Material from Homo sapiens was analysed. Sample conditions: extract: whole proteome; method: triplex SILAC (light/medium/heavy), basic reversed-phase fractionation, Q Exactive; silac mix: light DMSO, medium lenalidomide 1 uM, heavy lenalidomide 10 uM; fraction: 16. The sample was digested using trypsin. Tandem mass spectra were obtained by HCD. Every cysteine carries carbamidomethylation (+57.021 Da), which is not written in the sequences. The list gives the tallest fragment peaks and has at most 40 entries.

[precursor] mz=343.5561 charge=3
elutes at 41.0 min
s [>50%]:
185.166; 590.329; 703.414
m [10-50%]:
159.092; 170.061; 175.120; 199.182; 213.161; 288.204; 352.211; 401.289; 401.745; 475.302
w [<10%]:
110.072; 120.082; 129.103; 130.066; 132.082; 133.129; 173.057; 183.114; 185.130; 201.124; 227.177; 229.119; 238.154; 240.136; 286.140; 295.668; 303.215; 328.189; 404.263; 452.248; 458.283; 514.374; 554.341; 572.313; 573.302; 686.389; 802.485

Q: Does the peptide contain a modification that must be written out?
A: No, there is none to report.

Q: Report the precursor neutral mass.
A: M = (m/z − 1.00728) × 3 = 1027.646 Da.

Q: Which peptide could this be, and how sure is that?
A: {"LLVLDATKR": 0.99}

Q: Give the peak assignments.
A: 175.120 is y1 | 185.166 is int(LV-CO) | 199.182 is a2 | 201.124 is int(LD-CO) | 213.161 is int(LV) | 227.177 is b2 | 229.119 is int(LD) | 238.154 is y4²⁺ | 295.668 is y5²⁺ | 303.215 is y2 | 328.189 is int(VLD) | 352.211 is y6²⁺ | 401.745 is y7²⁺ | 404.263 is y3 | 458.283 is y8²⁺ | 475.302 is y4 | 572.313 is y5-H2O | 573.302 is y5-NH3 | 590.329 is y5 | 686.389 is y6-NH3 | 703.414 is y6 | 802.485 is y7